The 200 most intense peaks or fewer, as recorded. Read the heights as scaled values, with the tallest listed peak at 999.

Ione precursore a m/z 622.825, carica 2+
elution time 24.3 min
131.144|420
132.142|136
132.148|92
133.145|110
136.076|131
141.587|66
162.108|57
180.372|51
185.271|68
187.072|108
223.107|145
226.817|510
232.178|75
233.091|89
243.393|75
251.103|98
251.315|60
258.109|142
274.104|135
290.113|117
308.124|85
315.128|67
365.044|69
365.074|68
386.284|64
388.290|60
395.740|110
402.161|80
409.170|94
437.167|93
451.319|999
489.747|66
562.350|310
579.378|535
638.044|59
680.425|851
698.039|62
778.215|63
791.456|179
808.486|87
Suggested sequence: YSGEQTQK[TMTpro] (prob. 99%)
Modified residues: a TMTpro tag on K8 | Formula: C47[13C]7H86N12[15N]2O19 | Calculated monoisotopic mass: 1243.6369 Da | Explained intensity: 78% | Backbone bonds with an ion: 6 of 7 | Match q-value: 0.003 | Neutral mass: 1243.635 Da
Matched peaks: reporter = 131.144, reporter = 132.142, reporter = 132.148, reporter = 133.145, imm(Y) = 136.076, int GE = 187.072, a2 = 223.107, b2-H2O = 233.091, b2 = 251.103, int EQ = 258.109, int SGE = 274.104, b3-H2O = 290.113, b3 = 308.124, int GEQ = 315.128, y4-H2O²⁺ = 395.740, int SGEQ = 402.161, a4 = 409.170, b4 = 437.167, y1 = 451.319, y2-NH3 = 562.350, y2 = 579.378, y3 = 680.425, y4-NH3 = 791.456, y4 = 808.486

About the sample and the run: The digest was prepared with trypsin. Data acquired on Orbitrap Fusion Lumos.